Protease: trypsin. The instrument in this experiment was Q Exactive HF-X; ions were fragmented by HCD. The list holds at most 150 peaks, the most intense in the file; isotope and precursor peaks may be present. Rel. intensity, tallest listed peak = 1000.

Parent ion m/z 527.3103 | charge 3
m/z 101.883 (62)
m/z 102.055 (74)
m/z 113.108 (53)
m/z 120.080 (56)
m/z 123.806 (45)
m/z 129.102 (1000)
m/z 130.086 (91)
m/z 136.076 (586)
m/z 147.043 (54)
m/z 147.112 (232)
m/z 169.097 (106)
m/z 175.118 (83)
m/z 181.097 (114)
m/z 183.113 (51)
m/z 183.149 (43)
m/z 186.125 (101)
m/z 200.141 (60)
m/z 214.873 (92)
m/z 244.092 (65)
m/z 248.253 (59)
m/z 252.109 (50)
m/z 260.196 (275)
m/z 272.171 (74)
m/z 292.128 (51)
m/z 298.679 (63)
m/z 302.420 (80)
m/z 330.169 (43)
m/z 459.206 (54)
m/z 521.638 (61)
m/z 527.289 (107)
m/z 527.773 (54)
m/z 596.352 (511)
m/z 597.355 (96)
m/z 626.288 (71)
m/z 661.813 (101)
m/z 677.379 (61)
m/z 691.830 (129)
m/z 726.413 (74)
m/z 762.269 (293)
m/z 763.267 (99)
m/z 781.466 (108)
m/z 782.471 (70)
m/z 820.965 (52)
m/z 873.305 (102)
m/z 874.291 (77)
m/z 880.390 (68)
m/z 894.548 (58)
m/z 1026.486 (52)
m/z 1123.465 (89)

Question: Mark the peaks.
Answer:
immonium E: 102.055
y1: 175.118
y2: 272.171
y5^2: 298.679
parent-17^3: 521.638
y5: 596.352
y5+i: 597.355
y12^2: 726.413
y6: 781.466
y6+i: 782.471
y7: 894.548

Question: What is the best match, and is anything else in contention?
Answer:
#1 KVESELIK[Carbamidomethyl]PINPR, 90%

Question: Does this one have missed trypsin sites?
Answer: The enzyme failed to cut after K1, giving a count of 1.

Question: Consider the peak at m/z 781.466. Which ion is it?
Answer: The identity of the m/z 781.466 peak is y6: the last 6 residues (KPINPR), charge 1+.

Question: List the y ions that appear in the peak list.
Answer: y1, y2, y5, y6, y7 and y12.

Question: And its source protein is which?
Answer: Vitamin K-dependent protein S (PROS1, P07225), residues 433 to 445.